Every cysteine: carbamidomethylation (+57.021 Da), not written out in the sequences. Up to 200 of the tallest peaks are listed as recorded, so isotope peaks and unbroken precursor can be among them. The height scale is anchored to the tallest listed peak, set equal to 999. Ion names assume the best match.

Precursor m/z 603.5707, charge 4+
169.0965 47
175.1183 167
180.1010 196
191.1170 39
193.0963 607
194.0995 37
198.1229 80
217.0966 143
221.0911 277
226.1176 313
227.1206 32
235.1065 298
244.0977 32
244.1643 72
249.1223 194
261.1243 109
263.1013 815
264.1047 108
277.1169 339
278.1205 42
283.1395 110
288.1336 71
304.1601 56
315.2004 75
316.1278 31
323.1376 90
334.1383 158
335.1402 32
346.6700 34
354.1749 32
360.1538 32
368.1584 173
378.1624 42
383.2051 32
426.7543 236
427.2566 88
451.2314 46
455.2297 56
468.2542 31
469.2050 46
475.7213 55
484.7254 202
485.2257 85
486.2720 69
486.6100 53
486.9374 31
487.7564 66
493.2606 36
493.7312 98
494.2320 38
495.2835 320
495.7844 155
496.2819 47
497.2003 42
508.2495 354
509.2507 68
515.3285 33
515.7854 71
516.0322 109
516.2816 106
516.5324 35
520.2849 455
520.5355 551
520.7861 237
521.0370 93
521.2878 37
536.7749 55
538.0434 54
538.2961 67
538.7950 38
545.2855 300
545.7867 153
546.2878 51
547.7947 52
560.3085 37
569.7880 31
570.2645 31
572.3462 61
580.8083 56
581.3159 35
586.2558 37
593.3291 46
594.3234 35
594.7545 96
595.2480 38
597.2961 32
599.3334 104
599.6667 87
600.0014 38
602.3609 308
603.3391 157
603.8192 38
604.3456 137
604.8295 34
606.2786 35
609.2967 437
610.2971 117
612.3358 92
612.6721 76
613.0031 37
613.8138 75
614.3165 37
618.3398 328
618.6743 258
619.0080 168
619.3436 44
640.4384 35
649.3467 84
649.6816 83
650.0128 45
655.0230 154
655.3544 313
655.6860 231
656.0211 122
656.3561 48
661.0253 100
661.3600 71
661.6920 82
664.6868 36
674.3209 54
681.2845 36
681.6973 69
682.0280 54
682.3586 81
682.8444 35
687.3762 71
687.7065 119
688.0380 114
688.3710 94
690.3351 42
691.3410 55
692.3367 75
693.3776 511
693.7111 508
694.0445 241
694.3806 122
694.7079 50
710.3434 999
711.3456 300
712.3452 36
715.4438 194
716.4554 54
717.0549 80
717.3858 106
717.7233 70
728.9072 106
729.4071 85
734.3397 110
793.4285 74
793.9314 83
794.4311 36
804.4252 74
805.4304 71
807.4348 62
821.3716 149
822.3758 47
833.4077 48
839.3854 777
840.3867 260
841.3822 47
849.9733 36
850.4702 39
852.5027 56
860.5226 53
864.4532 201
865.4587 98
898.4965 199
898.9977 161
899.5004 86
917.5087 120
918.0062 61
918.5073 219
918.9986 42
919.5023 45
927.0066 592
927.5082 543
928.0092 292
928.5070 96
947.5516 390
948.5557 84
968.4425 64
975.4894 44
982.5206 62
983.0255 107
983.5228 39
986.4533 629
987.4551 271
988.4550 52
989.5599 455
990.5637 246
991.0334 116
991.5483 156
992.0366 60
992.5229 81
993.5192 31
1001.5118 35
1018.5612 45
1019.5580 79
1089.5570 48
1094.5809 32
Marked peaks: y1 +R (175.12); y4 +QIV (515.33); y6 +IS (715.44); y7 +H (852.50); y7 2+ (426.75); y8 +H (989.56); y8 2+ (495.28); y12 2+ (728.91); y12 3+ (486.27); y13 2+ +E (793.43); y14 2+ +I (849.97); y15 2+ +P (898.50); y15 3+ (599.33); y16 2+ +G (927.01); y16 3+ (618.34); y17 2+ +Q (991.03); y17 3+ (661.03); y18 3+ +P (693.38); y18 4+ (520.28); y19 3+ +A (717.05); y19 4+ (538.04); b2 +FD (263.10); b3 +A (334.14); y17-NH3 2+ (982.52); b3-H2O (316.13); b11-NH3 2+ (597.30); a2 (235.11); precursor 3+ (804.43); int. PQG (283.14); int. APQG (354.17); int. VRPN[+0.9840] (468.25); b2 M+1 (264.10); b3 M+1 (335.14); y7 2+ M+1 (427.26); y12 3+ M+1 (486.61); y8 2+ M+1 (495.78); y8 2+ M+2 (496.28); y18 4+ M+1 (520.54); y18 4+ M+2 (520.79); y18 4+ M+3 (521.04); y19 4+ M+1 (538.30); y15 3+ M+1 (599.67); y15 3+ M+2 (600.00); y16 3+ M+1 (618.67); y16 3+ M+2 (619.01); y16 3+ M+3 (619.34); y17 3+ M+1 (661.36); y17 3+ M+2 (661.69); y18 3+ M+1 (693.71); y18 3+ M+2 (694.04); y18 3+ M+3 (694.38); y19 3+ M+1 (717.39); y19 3+ M+2 (717.72); y12 2+ M+1 (729.41); y13 2+ M+1 (793.93); y13 2+ M+2 (794.43); y14 2+ M+1 (850.47); y15 2+ M+1 (899.00); y15 2+ M+2 (899.50); y16 2+ M+1 (927.51); y16 2+ M+2 (928.01); y16 2+ M+3 (928.51); y17-NH3 2+ M+1 (983.03); y17-NH3 2+ M+2 (983.52); y8 M+1 (990.56)
Sequence: FDAPQGPIEVRPN[+0.9840]HHISQIVR
Conf.: 0.95
Lower-ranked matches: -
Molecular formula: C107H167N33O31 | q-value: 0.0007 | Stretches of unproven order: F1-D2, V10-N13, I16-S17, Q18-V20

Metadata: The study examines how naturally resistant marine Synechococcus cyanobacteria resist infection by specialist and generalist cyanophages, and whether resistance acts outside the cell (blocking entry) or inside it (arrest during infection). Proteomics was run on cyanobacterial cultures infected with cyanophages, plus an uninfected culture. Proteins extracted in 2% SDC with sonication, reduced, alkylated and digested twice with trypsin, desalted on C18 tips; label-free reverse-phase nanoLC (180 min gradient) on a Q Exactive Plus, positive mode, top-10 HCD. Experimental condition: organism: Synechococcus; treatment: cyanophage infection. Protease for the digest: trypsin. The fragments were produced by HCD.